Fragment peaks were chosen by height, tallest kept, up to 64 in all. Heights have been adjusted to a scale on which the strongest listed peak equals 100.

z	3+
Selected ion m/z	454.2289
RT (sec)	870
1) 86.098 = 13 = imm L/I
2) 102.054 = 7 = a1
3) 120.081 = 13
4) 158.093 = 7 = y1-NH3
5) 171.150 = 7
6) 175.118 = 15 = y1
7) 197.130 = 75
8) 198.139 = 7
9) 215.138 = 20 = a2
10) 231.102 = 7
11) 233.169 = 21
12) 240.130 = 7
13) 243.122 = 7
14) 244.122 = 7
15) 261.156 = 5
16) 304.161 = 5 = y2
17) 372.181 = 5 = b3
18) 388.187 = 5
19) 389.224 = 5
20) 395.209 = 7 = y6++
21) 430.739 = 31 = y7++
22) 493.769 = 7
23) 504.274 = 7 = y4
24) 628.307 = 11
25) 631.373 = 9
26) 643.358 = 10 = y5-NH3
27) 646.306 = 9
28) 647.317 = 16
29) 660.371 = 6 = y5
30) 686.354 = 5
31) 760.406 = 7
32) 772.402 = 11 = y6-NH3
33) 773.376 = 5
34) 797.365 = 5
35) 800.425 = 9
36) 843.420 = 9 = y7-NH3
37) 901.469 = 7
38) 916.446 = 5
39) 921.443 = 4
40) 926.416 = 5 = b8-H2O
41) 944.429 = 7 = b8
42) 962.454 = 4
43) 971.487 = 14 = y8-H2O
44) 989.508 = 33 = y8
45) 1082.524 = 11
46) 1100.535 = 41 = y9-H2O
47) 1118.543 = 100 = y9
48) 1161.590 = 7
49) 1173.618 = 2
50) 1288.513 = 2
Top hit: EIEEAERSLER 99%
Elemental formula: C55H93N17O23
Explained intensity: 55%
Cleavages seen: 9 of 10
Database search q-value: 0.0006
Protein: Filensin (BFSP1, Q06002)
Location: 276-286
Observed mass: 1359.665 Da

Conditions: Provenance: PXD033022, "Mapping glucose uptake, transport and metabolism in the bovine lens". The analysed material came from Bos taurus. The digestion used trypsin. The measurements were made on TripleTOF 5600.